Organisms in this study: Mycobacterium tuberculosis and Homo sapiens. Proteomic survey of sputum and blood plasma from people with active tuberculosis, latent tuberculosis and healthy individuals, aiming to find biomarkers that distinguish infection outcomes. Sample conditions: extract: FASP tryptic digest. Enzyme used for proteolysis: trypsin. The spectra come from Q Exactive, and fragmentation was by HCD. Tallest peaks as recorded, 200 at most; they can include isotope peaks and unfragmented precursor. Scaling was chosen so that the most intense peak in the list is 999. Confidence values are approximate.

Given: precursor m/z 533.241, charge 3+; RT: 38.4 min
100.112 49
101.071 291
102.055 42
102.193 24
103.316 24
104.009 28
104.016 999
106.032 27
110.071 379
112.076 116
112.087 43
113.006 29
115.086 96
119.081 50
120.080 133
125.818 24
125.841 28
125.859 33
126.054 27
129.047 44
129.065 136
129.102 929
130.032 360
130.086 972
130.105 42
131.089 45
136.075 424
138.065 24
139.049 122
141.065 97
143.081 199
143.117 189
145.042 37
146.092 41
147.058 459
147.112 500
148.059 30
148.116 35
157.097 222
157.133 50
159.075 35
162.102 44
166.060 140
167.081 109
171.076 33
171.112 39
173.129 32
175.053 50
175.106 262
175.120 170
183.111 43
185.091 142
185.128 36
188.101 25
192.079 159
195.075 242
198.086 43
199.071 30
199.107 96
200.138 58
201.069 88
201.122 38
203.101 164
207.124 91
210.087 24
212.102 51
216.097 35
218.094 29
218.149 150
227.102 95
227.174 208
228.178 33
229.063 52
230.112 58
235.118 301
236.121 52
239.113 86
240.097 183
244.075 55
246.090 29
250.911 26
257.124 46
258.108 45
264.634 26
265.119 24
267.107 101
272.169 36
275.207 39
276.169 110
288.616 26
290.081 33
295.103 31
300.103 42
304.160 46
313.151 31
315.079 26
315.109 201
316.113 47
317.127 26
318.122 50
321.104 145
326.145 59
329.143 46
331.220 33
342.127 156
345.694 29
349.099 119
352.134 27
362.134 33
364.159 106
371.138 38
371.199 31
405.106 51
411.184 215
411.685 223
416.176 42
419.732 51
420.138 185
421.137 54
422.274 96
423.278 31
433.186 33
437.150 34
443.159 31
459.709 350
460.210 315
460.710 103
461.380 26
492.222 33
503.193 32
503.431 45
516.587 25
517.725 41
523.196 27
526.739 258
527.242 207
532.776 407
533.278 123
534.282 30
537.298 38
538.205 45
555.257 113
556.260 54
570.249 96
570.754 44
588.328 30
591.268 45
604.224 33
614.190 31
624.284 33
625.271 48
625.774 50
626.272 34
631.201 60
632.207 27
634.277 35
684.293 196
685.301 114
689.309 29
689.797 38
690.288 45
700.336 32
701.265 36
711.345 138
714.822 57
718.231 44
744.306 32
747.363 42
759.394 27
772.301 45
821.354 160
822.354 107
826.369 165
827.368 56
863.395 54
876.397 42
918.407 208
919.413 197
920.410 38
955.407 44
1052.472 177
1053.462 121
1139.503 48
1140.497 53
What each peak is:
* 101.071 = imm. Q
* 102.055 = imm. E
* 120.080 = imm. F
* 129.102 = y1-H2O
* 130.086 = y1-NH3
* 130.105 = y1-H2O M+1
* 131.089 = y1-NH3 M+1
* 147.112 = y1
* 148.116 = y1 M+1
* 175.106 = a2
* 185.091 = b2-H2O
* 203.101 = b2
* 275.207 = y2
* 313.151 = b3-H2O
* 342.127 = internal-PED
* 405.106 = internal-DC(pam)D
* 422.274 = y3
* 423.278 = y3 M+1
* 517.725 = y8-H2O++
* 526.739 = y8++
* 527.242 = y8++ M+1
* 537.298 = y4
* 570.249 = y9++
* 570.754 = y9++ M+1
* 625.271 = y10-H2O++
* 625.774 = y10-NH3++
* 626.272 = y10-NH3++ M+1
* 631.201 = internal-PEDC(pam)D
* 632.207 = internal-PEDC(pam)D M+1
* 634.277 = y10++
* 689.309 = y11-H2O++
* 689.797 = y11-NH3++
* 711.345 = y5
* 826.369 = y6
* 827.368 = y6 M+1
* 955.407 = y7
* 1052.472 = y8
* 1139.503 = y9
* 1140.497 = y9 M+1
Sequence: TTQQSPEDC(pam)DFKK, 75%; something unlisted, 25%
Observed mass: 1596.701 Da